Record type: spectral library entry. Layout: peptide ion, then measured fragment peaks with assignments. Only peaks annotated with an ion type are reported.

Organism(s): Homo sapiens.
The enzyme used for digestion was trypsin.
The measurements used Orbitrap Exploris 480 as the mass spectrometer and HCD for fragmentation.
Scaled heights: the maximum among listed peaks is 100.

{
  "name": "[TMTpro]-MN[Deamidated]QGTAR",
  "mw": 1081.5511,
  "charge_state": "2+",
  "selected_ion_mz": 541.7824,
  "mzs": [532.284, 175.119, 647.311, 551.281, 112.087, 158.093, 515.255, 514.273, 436.253, 229.130, 305.215, 404.225, 736.361, 330.177, 630.287, 246.157, 269.124, 629.300, 287.136, 186.088, 244.093],
  "intensities": [100, 54, 25, 21, 18, 18, 14, 12, 10, 8, 8, 7, 7, 5, 5, 5, 5, 4, 4, 4, 3],
  "ion": ["y5", "y1", "y6", "b2", "R-NH3 immonium", "y1-NH3", "y5-NH3", "y5-H2O", "b1", "y2-NH3", "intact tag", "y4", "b4", "y3-NH3", "y6-NH3", "y2", "int QGT-H2O", "y6-H2O", "int QGT", "int QG", "int N[Deamidated]Q"]
}
Match probability: 99%

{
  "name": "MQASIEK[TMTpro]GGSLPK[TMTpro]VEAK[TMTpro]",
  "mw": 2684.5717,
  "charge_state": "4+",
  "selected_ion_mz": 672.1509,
  "mzs": [260.106, 640.415, 305.215, 243.080, 331.144, 451.320, 522.357, 651.400, 562.352, 400.165, 750.469, 1125.707, 797.496, 173.129, 1279.825, 200.103, 530.362, 269.125, 758.474, 418.176, 719.115, 762.470, 172.108, 232.112, 629.431, 676.099, 287.135, 314.117, 696.958, 829.508, 201.124, 634.387],
  "intensities": [100, 61, 46, 37, 33, 31, 31, 26, 20, 19, 18, 17, 16, 13, 13, 12, 10, 10, 9, 9, 8, 7, 7, 7, 7, 6, 6, 6, 5, 5, 5, 5],
  "ion": ["b2", "y6^2", "intact tag", "b2-NH3", "b3", "y1", "y2", "y3", "int EK[TMTpro]", "b4-H2O", "y4", "y13-H2O^2", "y10^2", "int SI-CO", "y6", "int QA", "int PK[TMTpro]", "int QAS-H2O", "int PK[TMTpro]VE", "b4", "y12^3", "int SIEK[TMTpro]", "int QA-CO", "a2", "int PK[TMTpro]V", "y11^3", "int QAS", "b3-NH3", "y7^2", "int PK[TMTpro]VEA", "int SI", "int K[TMTpro]GGS"]
}
Match probability: 99%

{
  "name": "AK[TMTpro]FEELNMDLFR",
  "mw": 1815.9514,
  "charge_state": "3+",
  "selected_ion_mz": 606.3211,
  "mzs": [120.081, 504.347, 305.215, 175.119, 435.272, 795.382, 908.465, 277.119, 1037.509, 550.298, 249.124, 651.415, 681.338, 305.161, 158.093, 361.118, 778.357, 322.188, 215.139, 259.093, 246.091, 487.320, 228.135, 241.082, 780.455, 580.377, 112.087, 623.422, 406.161, 752.464, 231.098, 418.246, 476.352, 243.134, 229.119],
  "intensities": [100, 42, 25, 21, 18, 13, 10, 9, 8, 8, 8, 8, 7, 6, 5, 5, 5, 5, 5, 4, 4, 3, 3, 3, 3, 3, 3, 2, 2, 2, 2, 2, 2, 2, 2],
  "ion": ["F immonium", "b2", "intact tag", "y1", "y3", "y6", "y7", "int FE", "y8", "y4", "int FE-CO", "b3", "y5", "y2-NH3", "y1-NH3", "int NMD", "y6-NH3", "y2", "int EL-CO", "int EE", "int NM", "b2-NH3", "int LN", "int EE-H2O", "b4", "int K[TMTpro]F", "R-NH3 immonium", "a3", "int FEE", "a4", "int EE-CO", "y3-NH3", "a2", "int EL", "int DL"]
}
Match probability: 99%

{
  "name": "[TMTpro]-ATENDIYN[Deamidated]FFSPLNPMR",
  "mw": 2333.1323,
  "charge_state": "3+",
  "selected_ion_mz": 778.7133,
  "mzs": [835.412, 136.076, 120.081, 727.392, 376.252, 961.492, 235.108, 606.342, 814.424, 477.300, 403.212, 175.119, 305.215, 948.495, 1223.587, 1108.561, 386.186, 325.187, 279.098, 183.149, 1386.656, 517.255, 500.229, 211.144, 720.384, 230.077, 459.289, 348.256, 229.101, 201.106, 158.093, 818.389, 920.500, 710.363, 1111.559, 207.113, 630.338, 289.133],
  "intensities": [100, 66, 47, 26, 26, 26, 21, 20, 20, 20, 19, 18, 16, 16, 15, 13, 13, 10, 10, 10, 9, 8, 8, 8, 6, 6, 5, 5, 5, 5, 5, 4, 4, 4, 4, 4, 4, 4],
  "ion": ["b5", "Y immonium", "F immonium", "y6", "b1", "y8", "int FS", "b3", "y7", "b2", "y3", "y1", "intact tag", "b6", "y10", "y9", "y3-NH3", "int PLN", "int YN[Deamidated]", "int PL-CO", "y11", "y4", "y4-NH3", "int PL", "b4", "int ND", "b2-H2O", "a1", "int PM", "int PM-CO", "y1-NH3", "b5-NH3", "a6", "y6-NH3", "b7", "int FS-CO", "y5", "y2-NH3"]
}
Match probability: 99%